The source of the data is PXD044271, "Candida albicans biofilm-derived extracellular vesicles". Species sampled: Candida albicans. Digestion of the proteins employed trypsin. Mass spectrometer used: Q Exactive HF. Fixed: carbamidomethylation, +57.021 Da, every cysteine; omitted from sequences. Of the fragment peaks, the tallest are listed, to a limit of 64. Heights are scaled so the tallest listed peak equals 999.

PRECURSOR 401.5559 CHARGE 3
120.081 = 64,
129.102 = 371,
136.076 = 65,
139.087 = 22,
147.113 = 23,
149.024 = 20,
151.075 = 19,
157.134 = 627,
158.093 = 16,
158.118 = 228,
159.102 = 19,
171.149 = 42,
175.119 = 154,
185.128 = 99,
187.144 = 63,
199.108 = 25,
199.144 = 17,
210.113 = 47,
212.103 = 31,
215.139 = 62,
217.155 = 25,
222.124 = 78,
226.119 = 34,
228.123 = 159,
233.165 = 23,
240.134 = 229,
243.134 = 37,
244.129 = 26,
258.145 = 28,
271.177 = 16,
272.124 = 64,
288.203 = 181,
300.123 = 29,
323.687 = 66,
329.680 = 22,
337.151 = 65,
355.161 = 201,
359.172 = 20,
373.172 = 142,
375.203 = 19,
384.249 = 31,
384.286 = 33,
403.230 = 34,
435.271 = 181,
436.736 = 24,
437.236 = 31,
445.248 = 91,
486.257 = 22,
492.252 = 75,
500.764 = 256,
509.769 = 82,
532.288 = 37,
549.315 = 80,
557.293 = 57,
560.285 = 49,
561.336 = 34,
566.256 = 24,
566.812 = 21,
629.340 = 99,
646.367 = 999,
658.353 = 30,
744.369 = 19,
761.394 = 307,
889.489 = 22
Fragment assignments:
* 175.119 = y_1
* 288.203 = y_2
* 435.271 = y_3
* 549.315 = y_4
* 646.367 = y_5
* 323.687 = y_5^2
* 761.394 = y_6
* 889.489 = y_7
* 445.248 = y_7^2
* 509.769 = y_8^2
* 185.128 = b_2
* 557.293 = b_5
* 158.093 = y_1-NH3
* 271.177 = y_2-NH3
* 532.288 = y_4-NH3
* 629.340 = y_5-NH3
* 744.369 = y_6-NH3
* 436.736 = y_7-NH3^2
* 500.764 = y_8-H2O^2
* 157.134 = a_2
* 212.103 = internal-PN
* 215.139 = internal-IE-CO
* 240.134 = internal-EK-H2O
* 243.134 = internal-IE
* 244.129 = internal-KD
* 258.145 = internal-EK
* 355.161 = internal-EKD-H2O
* 359.172 = internal-PNF
* 373.172 = internal-EKD
* 375.203 = internal-NFI
* 486.257 = internal-IEKD
* 120.081 = imm(F)
Candidate: AIEKDPNFIR, 99%
Modifications: none | Elemental formula: C54H87N15O16 | Calculated mass: 1201.6455 Da | Error: +0.3 ppm | Bonds covered: 8 of 9 | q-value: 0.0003 | Taxon: Candida albicans | Neutral mass: 1201.646 Da